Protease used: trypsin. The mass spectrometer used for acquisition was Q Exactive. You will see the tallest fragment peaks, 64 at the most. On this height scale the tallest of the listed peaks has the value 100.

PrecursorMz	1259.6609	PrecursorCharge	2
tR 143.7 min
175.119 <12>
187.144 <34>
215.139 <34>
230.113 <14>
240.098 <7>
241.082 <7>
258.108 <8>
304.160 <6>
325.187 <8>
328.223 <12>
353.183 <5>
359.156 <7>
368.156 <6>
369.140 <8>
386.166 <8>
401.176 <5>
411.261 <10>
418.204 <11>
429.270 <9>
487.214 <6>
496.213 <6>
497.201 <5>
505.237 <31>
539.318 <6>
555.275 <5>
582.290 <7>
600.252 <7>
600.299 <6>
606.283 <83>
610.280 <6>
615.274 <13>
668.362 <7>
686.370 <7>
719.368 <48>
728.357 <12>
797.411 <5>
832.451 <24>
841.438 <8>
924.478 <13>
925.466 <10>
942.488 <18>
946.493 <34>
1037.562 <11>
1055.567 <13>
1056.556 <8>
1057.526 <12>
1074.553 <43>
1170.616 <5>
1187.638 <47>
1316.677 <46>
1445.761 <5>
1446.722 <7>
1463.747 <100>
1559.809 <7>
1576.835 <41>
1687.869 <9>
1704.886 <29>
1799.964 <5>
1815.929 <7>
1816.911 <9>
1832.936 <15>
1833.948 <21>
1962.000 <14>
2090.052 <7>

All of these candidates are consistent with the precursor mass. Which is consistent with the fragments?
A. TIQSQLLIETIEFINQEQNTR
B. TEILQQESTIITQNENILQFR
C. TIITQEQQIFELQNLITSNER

C

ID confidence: firm
Annotated peaks: 1463.747 y12, 606.283 y5, 719.368 y6, 1187.638 y10, 1316.677 y11, 1074.553 y9, 1576.835 y13, 187.144 a2, 946.493 y8, 215.139 b2, 505.237 y4, 1704.886 y14, 832.451 y7, 1833.948 y15 M+1, 942.488 b8, 1832.936 y15, 230.113 TQ internal, 1962.000 y16, 1055.567 b9, 924.478 b8-H2O, 328.223 b3, 1057.526 y9-NH3, 175.119 y1, 1037.562 b9-H2O, 418.204 y3, 925.466 b8-NH3, 411.261 b4-H2O, 429.270 b4, 1687.869 y14-NH3, 258.108 QE internal, 386.166 QEQ internal, 1815.929 y15-NH3, 359.156 TQE internal, 686.370 b6, 2090.052 y17, 240.098 QE-H2O internal, 1559.809 y13-NH3, 668.362 b6-H2O, 1446.722 y12-NH3, 487.214 TQEQ internal, 368.156 QEQ-H2O internal, 304.160 y2, 539.318 b5-H2O, 1799.964 b15, 1170.616 y10-NH3, 401.176 y3-NH3